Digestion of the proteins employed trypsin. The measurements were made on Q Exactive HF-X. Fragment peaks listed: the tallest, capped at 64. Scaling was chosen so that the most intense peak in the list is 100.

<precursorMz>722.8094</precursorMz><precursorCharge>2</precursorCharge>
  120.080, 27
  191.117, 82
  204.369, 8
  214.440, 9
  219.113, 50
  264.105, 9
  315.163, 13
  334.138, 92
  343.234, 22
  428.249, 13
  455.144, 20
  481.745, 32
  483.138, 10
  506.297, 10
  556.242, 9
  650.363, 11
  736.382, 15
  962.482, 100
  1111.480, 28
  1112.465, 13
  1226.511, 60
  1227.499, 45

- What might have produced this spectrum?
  {"AFDC(mmts)PETEYPVK": "99%"}

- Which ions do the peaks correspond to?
  120.080 (imm F), 191.117 (a2), 219.113 (b2), 334.138 (b3), 343.234 (y3), 455.144 (a4), 481.745 (y8^2), 483.138 (b4), 506.297 (y4), 556.242 (y9^2), 736.382 (y6), 962.482 (y8), 1111.480 (y9), 1226.511 (y10)

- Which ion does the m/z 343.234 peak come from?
  The ion at m/z 343.234 is y3, corresponding to the last 3 residues (PVK), charge 1+.

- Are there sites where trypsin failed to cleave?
  None present.